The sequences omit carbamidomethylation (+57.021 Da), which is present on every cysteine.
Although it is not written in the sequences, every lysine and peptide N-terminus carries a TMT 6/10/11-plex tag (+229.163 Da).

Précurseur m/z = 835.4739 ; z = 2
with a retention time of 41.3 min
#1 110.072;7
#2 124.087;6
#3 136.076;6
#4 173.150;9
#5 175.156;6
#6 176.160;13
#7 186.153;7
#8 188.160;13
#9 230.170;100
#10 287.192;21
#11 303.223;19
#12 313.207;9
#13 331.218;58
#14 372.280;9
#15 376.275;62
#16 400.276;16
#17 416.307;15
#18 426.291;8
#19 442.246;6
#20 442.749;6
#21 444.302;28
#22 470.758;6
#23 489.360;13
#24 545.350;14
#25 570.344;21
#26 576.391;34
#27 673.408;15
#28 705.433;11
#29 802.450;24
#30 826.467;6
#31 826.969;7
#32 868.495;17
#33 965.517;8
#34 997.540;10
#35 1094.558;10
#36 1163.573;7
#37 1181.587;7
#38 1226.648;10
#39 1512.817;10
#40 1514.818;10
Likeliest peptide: TITQEYESIK
Confidence: 99%
Theoretical neutral mass: 1668.9340 Da
Precursor mass error: -0.4 ppm
Explained intensity: 74%
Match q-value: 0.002
Protein's organism: Mus musculus
Ions assigned:
- 376.275: y(1)
- 489.360: y(2)
- 576.391: y(3)
- 705.433: y(4)
- 868.495: y(5)
- 997.540: y(6)
- 1226.648: y(8)
- 331.218: b(1)
- 444.302: b(2)
- 545.350: b(3)
- 673.408: b(4)
- 802.450: b(5)
- 965.517: b(6)
- 1094.558: b(7)
- 1181.587: b(8)
- 426.291: b(2)-H2O
- 1163.573: b(8)-H2O
- 303.223: a(1)
- 416.307: a(2)
- 826.467: prec-H2O++
- 136.076: Y immonium
- 230.170: cleaved tag
- 826.969: prec-H2O++ 13C

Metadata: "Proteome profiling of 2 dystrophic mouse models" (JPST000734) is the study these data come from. The sample comes from Mus musculus. enzyme=trypsin. The instrument in this experiment was Q Exactive; ions were fragmented by HCD.